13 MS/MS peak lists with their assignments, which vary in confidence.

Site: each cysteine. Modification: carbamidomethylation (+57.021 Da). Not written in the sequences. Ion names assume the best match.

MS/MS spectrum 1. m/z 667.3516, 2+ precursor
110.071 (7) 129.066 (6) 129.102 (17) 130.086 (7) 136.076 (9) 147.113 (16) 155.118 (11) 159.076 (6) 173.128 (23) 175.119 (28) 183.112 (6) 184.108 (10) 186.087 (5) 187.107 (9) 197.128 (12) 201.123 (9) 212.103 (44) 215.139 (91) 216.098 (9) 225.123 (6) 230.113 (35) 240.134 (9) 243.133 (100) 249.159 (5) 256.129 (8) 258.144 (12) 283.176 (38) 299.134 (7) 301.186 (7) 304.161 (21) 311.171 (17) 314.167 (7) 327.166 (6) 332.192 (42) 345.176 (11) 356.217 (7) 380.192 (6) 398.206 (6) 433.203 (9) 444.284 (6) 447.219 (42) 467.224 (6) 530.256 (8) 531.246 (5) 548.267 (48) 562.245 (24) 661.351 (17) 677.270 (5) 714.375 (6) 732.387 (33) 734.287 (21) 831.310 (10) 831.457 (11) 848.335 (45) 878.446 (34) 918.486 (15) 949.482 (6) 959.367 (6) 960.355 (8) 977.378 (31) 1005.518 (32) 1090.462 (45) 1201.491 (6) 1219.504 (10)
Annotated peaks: b2 129.066, y1-H2O 129.102, y1-NH3 130.086, y1 147.113, b3-H2O 212.103, b3 230.113, y2-NH3 258.144, b4-H2O 311.171, y3 332.192, int(GTVS) 345.176, b5-H2O 398.206, y4 447.219, y5-H2O 530.256, y5 548.267, y6 661.351, y7-H2O 714.375, y7 732.387, y8 831.457, y9 918.486, y10 1005.518
ID: AGTVSSVAITN(deam)GQK
Estimated confidence: 99%
Precursor error: +0.1 ppm

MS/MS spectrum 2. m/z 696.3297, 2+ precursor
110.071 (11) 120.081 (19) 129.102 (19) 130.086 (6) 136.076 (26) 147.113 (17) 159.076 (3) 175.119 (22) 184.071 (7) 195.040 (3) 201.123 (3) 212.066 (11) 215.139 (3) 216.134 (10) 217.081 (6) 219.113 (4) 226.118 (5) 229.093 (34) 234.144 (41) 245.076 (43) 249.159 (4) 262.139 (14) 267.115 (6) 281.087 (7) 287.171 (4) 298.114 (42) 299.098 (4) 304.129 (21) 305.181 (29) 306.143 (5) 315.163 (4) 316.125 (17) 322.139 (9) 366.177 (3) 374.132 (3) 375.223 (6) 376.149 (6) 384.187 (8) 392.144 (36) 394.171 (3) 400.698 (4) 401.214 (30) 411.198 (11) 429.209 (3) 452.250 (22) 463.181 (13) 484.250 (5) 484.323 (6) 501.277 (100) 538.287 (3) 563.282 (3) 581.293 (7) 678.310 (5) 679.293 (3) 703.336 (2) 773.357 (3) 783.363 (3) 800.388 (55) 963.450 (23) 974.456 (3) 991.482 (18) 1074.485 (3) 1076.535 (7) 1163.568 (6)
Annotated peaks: Y immonium 136.076, y1 175.119, int(SL) 201.123, b2-NH3 212.066, int(PQ) 226.118, b2 229.093, b3-H2O 298.114, b3-NH3 299.098, int(NSL) 315.163, b3 316.125, y7++ 400.698, a4 401.214, b4-H2O 411.198, b4 429.209, int(YPSD) 463.181, y4-NH3 484.250, y4 501.277, y6 703.336, y7-NH3 783.363, y7 800.388, y8 963.450, y9 1076.535, y10 1163.568
ID: NNSLYPSDPQTR
Estimated confidence: 99%
Precursor error: -2.1 ppm | Termini: one end was not made by the enzyme

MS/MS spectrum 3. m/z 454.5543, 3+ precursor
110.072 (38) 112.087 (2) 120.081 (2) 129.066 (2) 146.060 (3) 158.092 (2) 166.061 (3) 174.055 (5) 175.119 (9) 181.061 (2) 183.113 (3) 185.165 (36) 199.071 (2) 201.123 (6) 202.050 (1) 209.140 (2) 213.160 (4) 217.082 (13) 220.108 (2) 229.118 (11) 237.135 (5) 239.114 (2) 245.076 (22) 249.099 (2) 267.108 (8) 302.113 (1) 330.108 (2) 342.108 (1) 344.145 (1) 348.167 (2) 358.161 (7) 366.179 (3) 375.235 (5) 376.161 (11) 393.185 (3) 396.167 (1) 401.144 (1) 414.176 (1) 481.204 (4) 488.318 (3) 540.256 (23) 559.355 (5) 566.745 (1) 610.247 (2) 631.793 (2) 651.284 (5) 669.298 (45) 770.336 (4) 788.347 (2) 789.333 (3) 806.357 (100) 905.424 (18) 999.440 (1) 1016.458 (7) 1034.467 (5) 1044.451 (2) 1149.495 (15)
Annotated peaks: H immonium 110.072, R-NH3 immonium 112.087, F immonium 120.081, y1-NH3 158.092, y1 175.119, a2 185.165, int(ID-CO) 201.123, int(VH-CO) 209.140, b2 213.160, int(DE-CO) 217.082, int(ID) 229.118, int(VH) 237.135, int(HE-CO) 239.114, int(DE) 245.076, int(HE-H2O) 249.099, int(HE) 267.108, int(DEV) 344.145, int(EVH-H2O) 348.167, int(IDE) 358.161, int(EVH) 366.179, y2-NH3 376.161, y2 393.185, int(HEF-H2O) 396.167, int(HEF) 414.176, int(DEVH) 481.204, y3 540.256, y9++ 631.793, y4-H2O 651.284, y4 669.298, y5-H2O 788.347, y5-NH3 789.333, y5 806.357, y6 905.424, y7-H2O 1016.458, y7 1034.467, y8 1149.495
ID: VIDEVHEFW(diox)R
Estimated confidence: 90%
Precursor error: -0.1 ppm | Source protein: Inorganic pyrophosphatase (LOC118282016, A0A9R0ETK2) | Protein positions: 269-278 | Taxon: Spodoptera frugiperda

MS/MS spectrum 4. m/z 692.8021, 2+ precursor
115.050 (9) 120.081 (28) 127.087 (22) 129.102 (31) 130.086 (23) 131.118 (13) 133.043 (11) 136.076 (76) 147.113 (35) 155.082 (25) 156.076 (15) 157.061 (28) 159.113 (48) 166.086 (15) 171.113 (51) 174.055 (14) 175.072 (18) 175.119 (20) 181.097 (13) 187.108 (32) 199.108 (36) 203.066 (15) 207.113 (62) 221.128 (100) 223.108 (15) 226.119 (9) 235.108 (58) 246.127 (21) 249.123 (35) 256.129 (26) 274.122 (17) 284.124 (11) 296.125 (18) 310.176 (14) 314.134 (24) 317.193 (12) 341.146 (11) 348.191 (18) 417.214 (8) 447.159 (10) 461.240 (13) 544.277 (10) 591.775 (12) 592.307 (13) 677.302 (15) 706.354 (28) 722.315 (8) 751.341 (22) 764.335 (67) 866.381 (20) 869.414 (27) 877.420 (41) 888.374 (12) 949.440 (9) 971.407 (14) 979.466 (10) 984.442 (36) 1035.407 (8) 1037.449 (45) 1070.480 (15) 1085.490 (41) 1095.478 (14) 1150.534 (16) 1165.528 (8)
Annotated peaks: F immonium 120.081, y1-H2O 129.102, y1-NH3 130.086, Y immonium 136.076, y1 147.113, a2 221.128, b2 249.123, y2 310.176, b3 348.191, y4 544.277, y7 888.374, y8-CH4SO 971.407, y8 1035.407, y9-CH4SO 1070.480
ID: TFVM(ox)DNDSFYK via the M+2 peak
Estimated confidence: 80%

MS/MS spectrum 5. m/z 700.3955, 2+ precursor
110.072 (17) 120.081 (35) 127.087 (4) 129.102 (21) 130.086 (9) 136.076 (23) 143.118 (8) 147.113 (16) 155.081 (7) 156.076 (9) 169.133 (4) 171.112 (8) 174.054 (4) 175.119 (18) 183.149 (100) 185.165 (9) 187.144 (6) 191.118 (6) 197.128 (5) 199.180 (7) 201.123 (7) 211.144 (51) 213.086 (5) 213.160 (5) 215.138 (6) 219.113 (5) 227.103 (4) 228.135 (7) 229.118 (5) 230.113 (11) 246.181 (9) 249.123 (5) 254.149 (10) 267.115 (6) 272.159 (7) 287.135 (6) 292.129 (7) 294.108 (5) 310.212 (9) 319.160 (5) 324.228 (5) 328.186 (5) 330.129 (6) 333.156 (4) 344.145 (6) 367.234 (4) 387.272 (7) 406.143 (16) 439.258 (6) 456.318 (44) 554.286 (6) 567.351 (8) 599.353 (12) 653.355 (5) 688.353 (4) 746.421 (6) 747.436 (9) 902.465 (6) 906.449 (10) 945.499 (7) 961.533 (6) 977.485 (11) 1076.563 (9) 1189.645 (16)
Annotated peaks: y1-H2O 129.102, y1-NH3 130.086, Y immonium 136.076, y1 147.113, a2 183.149, int(LV-CO) 185.165, int(LD-CO) 201.123, b2 211.144, int(LV) 213.160, int(LD) 229.118, y2 246.181, int(YQ) 292.129, int(PLV) 310.212, b3 324.228, int(DDV) 330.129, int(LDD) 344.145, b4 439.258, y4 456.318, b5 554.286, y5-NH3 567.351, b6 653.355, y6 747.436, y8 961.533, y9 1076.563, y10 1189.645
ID: PILDDVYQPLVK
Estimated confidence: 99%
Precursor error: +0.4 ppm

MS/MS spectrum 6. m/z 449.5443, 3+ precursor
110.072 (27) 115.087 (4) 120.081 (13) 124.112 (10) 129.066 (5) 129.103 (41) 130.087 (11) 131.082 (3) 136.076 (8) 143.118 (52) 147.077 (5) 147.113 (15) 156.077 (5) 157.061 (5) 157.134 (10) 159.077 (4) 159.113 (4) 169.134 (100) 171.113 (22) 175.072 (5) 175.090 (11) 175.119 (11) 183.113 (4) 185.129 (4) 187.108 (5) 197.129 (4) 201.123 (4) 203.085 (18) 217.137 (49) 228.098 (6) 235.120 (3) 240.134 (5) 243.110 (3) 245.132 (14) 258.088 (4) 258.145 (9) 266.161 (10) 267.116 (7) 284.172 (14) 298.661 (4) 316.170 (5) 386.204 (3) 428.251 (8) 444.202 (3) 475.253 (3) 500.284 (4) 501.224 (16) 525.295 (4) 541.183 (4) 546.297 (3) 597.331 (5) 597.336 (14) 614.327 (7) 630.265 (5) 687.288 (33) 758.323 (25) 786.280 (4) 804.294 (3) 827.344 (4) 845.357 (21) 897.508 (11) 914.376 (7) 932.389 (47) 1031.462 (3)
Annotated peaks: H immonium 110.072, y1-H2O 129.103, y1-NH3 130.087, y1 147.113, a2 217.137, int(AVS-H2O) 240.134, b2 245.132, int(AVS) 258.145, y2-H2O 266.161, y2 284.172, b3 316.170, y3 444.202, y4 501.224, y5 630.265, y6 687.288, y7 758.323, y8-H2O 827.344, y8 845.357, y9-H2O 914.376, y9 932.389, y10 1031.462
ID: LMAVSSAGEGCHK
Estimated confidence: 99%
Precursor error: -0.6 ppm | Termini: one end was not made by the enzyme

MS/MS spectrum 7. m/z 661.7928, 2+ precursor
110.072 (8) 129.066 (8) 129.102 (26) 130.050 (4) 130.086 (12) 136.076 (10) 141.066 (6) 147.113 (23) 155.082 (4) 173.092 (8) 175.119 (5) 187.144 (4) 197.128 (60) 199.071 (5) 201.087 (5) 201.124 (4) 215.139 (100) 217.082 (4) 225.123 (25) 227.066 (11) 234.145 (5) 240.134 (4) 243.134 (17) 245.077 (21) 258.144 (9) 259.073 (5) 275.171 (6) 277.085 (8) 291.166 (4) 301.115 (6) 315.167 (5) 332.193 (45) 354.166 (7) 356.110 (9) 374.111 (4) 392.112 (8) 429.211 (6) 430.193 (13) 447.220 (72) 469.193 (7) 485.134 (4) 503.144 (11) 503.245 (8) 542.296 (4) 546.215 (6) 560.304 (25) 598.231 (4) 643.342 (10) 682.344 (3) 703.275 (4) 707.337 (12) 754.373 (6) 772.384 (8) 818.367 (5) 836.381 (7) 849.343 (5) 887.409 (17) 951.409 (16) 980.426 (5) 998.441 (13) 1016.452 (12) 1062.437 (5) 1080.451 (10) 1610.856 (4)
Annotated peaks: y1-H2O 129.102, y1-NH3 130.086, y1 147.113, a2 215.139, int(ED-CO) 217.082, b2-H2O 225.123, int(ED-H2O) 227.066, b2 243.134, int(ED) 245.077, y2-NH3 258.144, int(EM(ox)-H2O) 259.073, y2 275.171, int(EM(ox)) 277.085, int(N(deam)GQ) 301.115, y3-NH3 315.167, y3 332.193, b3-H2O 354.166, int(DEM(ox)) 392.112, y4-H2O 429.211, y4-NH3 430.193, y4 447.220, b4-H2O 469.193, y5 560.304, b5-H2O 598.231, y6-CH4SO 643.342, y6 707.337, y7-CH4SO 772.384, y7-H2O 818.367, y7 836.381, y8-CH4SO 887.409, y8 951.409, y9-CH4SO 1016.452, y9-H2O 1062.437, y9 1080.451
ID: ELEDEM(ox)LN(deam)GQK
Estimated confidence: 99%
Precursor error: +0.2 ppm

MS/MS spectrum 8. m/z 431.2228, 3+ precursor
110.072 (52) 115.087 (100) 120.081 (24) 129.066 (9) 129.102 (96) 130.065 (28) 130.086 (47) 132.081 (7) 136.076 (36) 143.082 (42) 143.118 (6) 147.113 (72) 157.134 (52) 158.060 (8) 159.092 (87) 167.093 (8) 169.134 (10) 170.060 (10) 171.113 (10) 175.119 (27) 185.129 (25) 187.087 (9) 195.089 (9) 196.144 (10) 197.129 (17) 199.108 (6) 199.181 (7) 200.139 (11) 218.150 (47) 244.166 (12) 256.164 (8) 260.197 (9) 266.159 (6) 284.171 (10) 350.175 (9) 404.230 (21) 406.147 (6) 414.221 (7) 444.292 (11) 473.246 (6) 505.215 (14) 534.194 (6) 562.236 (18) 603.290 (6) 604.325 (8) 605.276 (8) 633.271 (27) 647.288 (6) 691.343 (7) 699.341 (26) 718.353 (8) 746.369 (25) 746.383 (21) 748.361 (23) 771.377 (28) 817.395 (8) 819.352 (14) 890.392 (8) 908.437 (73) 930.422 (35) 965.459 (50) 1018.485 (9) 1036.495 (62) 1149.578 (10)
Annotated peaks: H immonium 110.072, a2 115.087, int(AG) 129.066, y1-H2O 129.102, y1-NH3 130.086, b2 143.082, y1 147.113, int(AI-CO) 157.134, W immonium 159.092, int(GH-CO) 167.093, int(AI) 185.129, int(GH) 195.089, y2-H2O 200.139, y2 218.150, b3 256.164, y3 404.230, int(HD(-h2o)GN) 406.147, y7 771.377, y8 908.437, y9 965.459, y10-H2O 1018.485, y10 1036.495, y11 1149.578
ID: AAIAGHD(-h2o)GNVWAK
Estimated confidence: 85%
Precursor error: -0.3 ppm

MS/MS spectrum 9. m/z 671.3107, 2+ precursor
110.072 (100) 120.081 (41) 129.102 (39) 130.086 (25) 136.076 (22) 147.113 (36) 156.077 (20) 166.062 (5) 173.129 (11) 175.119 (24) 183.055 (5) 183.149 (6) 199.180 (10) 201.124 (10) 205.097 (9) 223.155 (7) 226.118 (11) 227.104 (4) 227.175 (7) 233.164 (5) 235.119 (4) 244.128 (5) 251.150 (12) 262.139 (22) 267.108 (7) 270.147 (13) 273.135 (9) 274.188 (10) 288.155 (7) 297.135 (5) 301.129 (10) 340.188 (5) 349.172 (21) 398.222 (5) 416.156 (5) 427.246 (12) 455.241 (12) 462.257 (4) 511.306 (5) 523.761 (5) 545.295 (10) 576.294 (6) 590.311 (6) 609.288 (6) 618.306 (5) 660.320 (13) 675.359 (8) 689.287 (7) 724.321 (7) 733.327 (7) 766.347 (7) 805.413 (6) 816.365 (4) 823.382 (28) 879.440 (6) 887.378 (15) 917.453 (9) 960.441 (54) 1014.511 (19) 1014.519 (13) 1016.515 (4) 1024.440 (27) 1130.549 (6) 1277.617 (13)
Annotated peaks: H immonium 110.072, F immonium 120.081, y1-H2O 129.102, y1-NH3 130.086, Y immonium 136.076, y1 147.113, int(LS-CO) 173.129, int(LS) 201.124, b2 205.097, int(IH-CO) 223.155, y2-H2O 244.128, int(IH) 251.150, y2 262.139, int(HY-CO) 273.135, int(HY) 301.129, y3 349.172, int(HYD) 416.156, a4 427.246, b4 455.241, y4 462.257, y5-CH4SO 545.295, a5 590.311, y5 609.288, b5 618.306, y6-CH4SO 660.320, y6 724.321, b6 733.327, b7-CH4SO 816.365, y7-CH4SO 823.382, y7 887.378, y8-CH4SO 960.441, y8 1024.440, y10-CH4SO 1130.549
ID: FGIHYDM(ox)LSDK
Estimated confidence: 99%
Precursor error: -0.2 ppm | Termini: one end was not made by the enzyme

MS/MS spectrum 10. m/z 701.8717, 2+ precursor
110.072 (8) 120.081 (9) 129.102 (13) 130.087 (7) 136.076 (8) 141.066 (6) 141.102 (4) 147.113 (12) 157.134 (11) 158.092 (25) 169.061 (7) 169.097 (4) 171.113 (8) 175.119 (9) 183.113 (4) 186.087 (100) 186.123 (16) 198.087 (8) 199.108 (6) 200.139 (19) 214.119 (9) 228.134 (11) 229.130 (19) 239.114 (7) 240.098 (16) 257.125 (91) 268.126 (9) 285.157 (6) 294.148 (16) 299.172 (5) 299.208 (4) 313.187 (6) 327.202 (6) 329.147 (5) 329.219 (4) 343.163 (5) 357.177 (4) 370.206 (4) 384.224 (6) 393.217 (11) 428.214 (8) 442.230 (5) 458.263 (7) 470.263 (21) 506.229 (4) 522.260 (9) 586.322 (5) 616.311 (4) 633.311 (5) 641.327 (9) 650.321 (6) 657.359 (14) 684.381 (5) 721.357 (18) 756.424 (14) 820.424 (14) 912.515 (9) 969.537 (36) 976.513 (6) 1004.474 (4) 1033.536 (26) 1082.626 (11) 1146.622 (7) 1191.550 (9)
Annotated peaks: y1-H2O 129.102, y1-NH3 130.087, y1 147.113, a2 158.092, b2-NH3 169.061, int(IG) 171.113, b2 186.087, int(GGV) 214.119, int(IGG) 228.134, a3 229.130, b3-H2O 239.114, b3-NH3 240.098, b3 257.125, y2 294.148, int(VAQ) 299.172, int(AAIG) 313.187, int(IGGV) 327.202, int(AQE) 329.147, y3-CH4SO 329.219, int(QEV) 357.177, b4 370.206, y3 393.217, int(VAQE) 428.214, y4-CH4SO 458.263, y4 522.260, y5-CH4SO 586.322, y5 650.321, y6-CH4SO 657.359, y6 721.357, y7-CH4SO 756.424, y7 820.424, y9-CH4SO 912.515, y10-CH4SO 969.537, y9 976.513, y10 1033.536, y11-CH4SO 1082.626, y11 1146.622
ID: NAAIGGVVAQEVM(ox)K
Estimated confidence: 99%
Precursor error: +0.2 ppm | Source protein: E1 ubiquitin-activating enzyme (LOC118269427, A0A2H1X2R9) | Protein positions: 388-401 | Taxon: Spodoptera frugiperda | Termini: one end was not made by the enzyme

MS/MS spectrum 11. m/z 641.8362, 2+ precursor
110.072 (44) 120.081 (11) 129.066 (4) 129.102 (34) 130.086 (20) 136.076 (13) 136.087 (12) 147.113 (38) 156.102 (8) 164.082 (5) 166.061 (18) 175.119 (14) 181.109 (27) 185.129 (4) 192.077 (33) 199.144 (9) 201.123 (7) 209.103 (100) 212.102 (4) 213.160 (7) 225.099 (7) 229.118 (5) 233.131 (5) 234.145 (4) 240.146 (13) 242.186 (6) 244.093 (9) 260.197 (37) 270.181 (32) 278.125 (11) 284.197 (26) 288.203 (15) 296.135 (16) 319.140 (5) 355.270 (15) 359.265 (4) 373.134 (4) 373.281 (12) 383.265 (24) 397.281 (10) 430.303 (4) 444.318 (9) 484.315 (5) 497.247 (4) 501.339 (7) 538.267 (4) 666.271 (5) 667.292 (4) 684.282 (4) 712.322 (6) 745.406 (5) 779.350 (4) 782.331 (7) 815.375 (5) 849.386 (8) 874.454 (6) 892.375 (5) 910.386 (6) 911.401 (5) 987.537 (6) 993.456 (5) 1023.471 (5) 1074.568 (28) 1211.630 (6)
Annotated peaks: H immonium 110.072, y1-H2O 129.102, y1-NH3 130.086, y1 147.113, a2 181.109, int(SL) 201.123, b2 209.103, int(HS) 225.099, y2-H2O 242.186, int(DQ) 244.093, y2 260.197, b3-H2O 278.125, b3 296.135, y3-H2O 355.270, int(EDQ) 373.134, y3 373.281, y4-NH3 484.315, y4 501.339, b5 538.267, y6 745.406, b7 782.331, y7 874.454, b8-H2O 892.375, b8 910.386, y8 987.537, b9 1023.471, y9 1074.568, y10 1211.630
ID: AHSLEEDQLLK
Estimated confidence: 99%
Precursor error: +1.1 ppm | Termini: one end was not made by the enzyme

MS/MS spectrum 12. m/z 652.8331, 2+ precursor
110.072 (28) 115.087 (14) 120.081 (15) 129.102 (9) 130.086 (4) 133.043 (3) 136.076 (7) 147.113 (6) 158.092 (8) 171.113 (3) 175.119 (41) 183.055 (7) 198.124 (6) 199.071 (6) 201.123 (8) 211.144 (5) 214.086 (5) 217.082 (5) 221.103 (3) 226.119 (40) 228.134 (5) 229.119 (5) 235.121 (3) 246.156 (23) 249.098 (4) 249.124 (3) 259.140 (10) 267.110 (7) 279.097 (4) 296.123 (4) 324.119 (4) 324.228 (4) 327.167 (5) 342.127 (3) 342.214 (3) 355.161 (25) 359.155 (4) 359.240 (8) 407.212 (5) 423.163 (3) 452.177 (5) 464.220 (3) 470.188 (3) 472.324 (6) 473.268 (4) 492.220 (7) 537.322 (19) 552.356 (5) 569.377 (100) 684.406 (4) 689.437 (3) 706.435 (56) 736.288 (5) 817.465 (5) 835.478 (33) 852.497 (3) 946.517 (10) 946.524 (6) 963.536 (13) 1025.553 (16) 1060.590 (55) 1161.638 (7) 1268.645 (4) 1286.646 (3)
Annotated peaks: H immonium 110.072, y1-NH3 158.092, y1 175.119, int(PQ-CO) 198.124, int(PL) 211.144, a2 217.082, int(PQ) 226.119, y2 246.156, int(EH-H2O) 249.098, int(EH) 267.110, b3-H2O 324.119, int(PLL) 324.228, int(TPQ) 327.167, b3 342.127, y3-NH3 342.214, int(PQE) 355.161, y3 359.240, b4-H2O 452.177, b4 470.188, y4 472.324, y8-H2O++ 473.268, int(PQEH) 492.220, y5-NH3 552.356, y5 569.377, y6 706.435, b6 736.288, y7-H2O 817.465, y7 835.478, y8-NH3 946.517, y8 963.536, y9 1060.590, y10 1161.638
ID: (fo)-DTPQEHPLLAR
Estimated confidence: 85%
Precursor error: -0.3 ppm

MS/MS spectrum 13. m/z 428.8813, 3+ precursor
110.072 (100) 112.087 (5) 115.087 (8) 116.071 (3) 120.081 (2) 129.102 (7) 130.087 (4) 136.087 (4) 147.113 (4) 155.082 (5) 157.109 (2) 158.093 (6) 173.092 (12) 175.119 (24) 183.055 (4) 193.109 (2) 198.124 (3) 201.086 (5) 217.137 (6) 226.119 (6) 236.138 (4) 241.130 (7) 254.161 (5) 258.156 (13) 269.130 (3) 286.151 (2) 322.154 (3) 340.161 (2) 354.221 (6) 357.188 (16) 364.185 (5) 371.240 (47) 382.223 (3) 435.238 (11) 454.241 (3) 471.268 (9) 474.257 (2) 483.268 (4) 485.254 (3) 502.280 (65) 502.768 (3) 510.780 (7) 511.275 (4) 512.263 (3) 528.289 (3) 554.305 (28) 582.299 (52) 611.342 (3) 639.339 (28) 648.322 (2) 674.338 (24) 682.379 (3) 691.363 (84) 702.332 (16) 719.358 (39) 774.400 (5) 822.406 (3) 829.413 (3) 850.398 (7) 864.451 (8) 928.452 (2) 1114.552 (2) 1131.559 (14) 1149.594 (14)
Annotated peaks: H immonium 110.072, R-NH3 immonium 112.087, y1-H2O 157.109, y1-NH3 158.093, a2 173.092, y1 175.119, b2 201.086, y2-CH4SO 258.156, y2 322.154, b3-NH3 340.161, b3 357.188, y3-CH4SO 371.240, int(RPQ) 382.223, y3 435.238, b4 454.241, y4-CH4SO 502.280, a5 554.305, b5 582.299, y5-CH4SO 639.339, a6 691.363, b6-NH3 702.332, b6 719.358, a7 822.406, b7 850.398, y7-CH4SO 864.451, y7 928.452, y9-CH4SO 1149.594
ID: AERPQHMLM(ox)R
Estimated confidence: 99%
Precursor error: -0.5 ppm | Termini: one end was not made by the enzyme

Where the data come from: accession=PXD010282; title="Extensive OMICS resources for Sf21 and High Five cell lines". Species in the dataset: Spodoptera frugiperda and Trichoplusia ni. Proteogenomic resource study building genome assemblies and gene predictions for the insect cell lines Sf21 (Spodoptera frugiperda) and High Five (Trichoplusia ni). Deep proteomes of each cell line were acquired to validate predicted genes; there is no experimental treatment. The protease used was trypsin. Processing: isotope clusters collapsed and converted to charge 1; other peaks left as measured.